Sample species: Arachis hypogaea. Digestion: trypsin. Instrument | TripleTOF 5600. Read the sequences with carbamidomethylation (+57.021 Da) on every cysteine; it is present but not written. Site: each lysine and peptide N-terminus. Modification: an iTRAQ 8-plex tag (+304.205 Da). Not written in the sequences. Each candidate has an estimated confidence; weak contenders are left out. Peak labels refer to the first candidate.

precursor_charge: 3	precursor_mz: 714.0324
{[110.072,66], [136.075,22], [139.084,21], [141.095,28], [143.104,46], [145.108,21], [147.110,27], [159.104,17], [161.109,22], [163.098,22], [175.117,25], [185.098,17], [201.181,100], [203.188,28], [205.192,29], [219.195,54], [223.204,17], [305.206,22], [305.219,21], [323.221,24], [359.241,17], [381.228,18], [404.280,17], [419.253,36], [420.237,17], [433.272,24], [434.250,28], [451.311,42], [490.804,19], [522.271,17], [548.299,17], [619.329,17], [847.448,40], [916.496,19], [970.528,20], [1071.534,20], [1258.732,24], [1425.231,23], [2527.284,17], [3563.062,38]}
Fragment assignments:
110.072  H immonium
451.311  y1
847.448  b5
433.272  b1
970.528  y5
1071.534  b7
619.329  b3
Candidate peptides: {"QADLDSHVFNEEK": 0.98}
Calculated monoisotopic mass: 2139.1058 Da | Backbone bonds with an ion: 6 of 12 | Measured neutral mass: 2139.075 Da